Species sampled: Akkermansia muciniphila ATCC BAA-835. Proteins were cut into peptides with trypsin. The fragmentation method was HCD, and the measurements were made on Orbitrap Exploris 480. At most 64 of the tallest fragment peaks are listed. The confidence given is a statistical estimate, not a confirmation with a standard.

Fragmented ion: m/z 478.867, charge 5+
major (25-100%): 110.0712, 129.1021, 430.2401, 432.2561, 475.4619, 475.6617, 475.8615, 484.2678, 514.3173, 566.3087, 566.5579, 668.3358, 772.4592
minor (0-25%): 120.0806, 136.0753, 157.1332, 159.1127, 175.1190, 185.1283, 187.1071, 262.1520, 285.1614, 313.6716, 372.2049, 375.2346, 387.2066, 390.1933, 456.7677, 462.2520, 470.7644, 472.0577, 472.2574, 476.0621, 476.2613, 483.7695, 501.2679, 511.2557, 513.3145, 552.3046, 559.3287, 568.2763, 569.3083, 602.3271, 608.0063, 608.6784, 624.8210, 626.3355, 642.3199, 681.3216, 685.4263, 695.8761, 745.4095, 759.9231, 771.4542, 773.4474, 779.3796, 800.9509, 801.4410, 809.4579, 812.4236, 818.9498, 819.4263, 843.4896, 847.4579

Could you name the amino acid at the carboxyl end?
Arginine [R].

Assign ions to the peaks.
110.0712 = imm(H), 120.0806 = imm(F), 175.1190 = y1, 262.1520 = y2, 285.1614 = y5++, 313.6716 = y6++, 375.2346 = y3, 387.2066 = y7++, 432.2561 = y4, 462.2520 = b8-NH3++, 470.7644 = b8++, 475.4619 = parent-NH3^5, 475.6617 = parent-NH3^5 M+1, 475.8615 = parent-NH3^5 M+2, 476.0621 = parent-NH3^5 M+3, 484.2678 = y13+++, 608.0063 = b16+++, 626.3355 = y6, 759.9231 = b13++, 800.9509 = b14-NH3++, 809.4579 = b14++

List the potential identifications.
* KGQEIVREPRPVEVFGHGISR, very strong

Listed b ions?
b8, b13, b14 and b16.